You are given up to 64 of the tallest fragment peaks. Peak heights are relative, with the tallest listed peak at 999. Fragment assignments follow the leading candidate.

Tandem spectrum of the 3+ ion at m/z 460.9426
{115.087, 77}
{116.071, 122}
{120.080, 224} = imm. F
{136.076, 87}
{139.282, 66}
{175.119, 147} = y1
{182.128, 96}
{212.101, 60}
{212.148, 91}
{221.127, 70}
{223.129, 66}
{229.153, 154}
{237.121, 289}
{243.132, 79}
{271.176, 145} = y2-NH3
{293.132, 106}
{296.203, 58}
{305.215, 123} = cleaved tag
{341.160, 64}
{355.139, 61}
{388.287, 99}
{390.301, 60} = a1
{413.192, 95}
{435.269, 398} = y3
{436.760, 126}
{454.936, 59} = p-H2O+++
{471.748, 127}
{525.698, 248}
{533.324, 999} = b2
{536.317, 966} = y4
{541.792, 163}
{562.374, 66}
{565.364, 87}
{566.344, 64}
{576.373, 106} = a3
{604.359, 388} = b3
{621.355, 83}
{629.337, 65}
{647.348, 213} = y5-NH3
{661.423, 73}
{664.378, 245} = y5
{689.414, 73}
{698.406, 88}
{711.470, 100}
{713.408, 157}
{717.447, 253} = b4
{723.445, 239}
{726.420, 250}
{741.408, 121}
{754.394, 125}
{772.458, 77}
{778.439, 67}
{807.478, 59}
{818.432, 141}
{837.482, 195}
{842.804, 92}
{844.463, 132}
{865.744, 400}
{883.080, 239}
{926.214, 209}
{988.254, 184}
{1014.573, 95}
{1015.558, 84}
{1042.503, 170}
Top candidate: [TMTpro]-LDALQTFIR
ID confidence: confident
Elemental formula: C57[13C]7H106N14[15N]2O17
Calculated monoisotopic mass: 1379.8097 Da
Explained intensity: 41%
Bond coverage: 6 of 8
Protein: Calcium-dependent secretion activator 1 (CADPS, Q9ULU8)
Position in protein: 1071-1079
Measured neutral mass: 1379.806 Da
Order not shown by the fragments: L1-D2, F7-I8

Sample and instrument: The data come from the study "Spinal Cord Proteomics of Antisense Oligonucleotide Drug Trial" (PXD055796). The biological source of the sample is Homo sapiens. Experimental condition: run type: fraction series; material: spinal cord tissue; extract: high-pH reversed-phase peptide fraction; fraction: 23. Digestion was done with trypsin. Fragmentation: HCD; instrument: Orbitrap Astral.